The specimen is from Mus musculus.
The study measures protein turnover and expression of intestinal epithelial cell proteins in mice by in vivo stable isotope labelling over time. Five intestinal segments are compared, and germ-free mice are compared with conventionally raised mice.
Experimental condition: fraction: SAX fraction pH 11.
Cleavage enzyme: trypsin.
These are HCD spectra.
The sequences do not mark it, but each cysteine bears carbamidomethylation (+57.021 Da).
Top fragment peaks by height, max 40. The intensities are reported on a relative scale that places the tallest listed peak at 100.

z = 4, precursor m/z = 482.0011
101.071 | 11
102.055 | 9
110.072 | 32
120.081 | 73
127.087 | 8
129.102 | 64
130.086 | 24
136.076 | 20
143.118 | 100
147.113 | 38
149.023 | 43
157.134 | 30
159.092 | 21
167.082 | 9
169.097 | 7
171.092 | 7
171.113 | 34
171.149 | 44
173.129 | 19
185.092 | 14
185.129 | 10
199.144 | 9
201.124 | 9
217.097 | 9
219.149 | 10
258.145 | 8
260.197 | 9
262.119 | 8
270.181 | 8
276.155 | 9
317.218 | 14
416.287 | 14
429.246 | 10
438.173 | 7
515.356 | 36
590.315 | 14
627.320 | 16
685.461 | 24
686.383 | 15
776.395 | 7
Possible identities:
- VAVNDAHLLQYNHRM(ox)K	0.60
Measured neutral mass: 1923.975 Da
Fragment ions:
* 147.113 = y1
* 171.113 = b2
* 270.181 = b3
* 129.102 = y1-H2O
* 130.086 = y1-NH3
* 143.118 = a2
* 438.173 = NDAH internal
* 101.071 = Q immonium
* 110.072 = H immonium
* 136.076 = Y immonium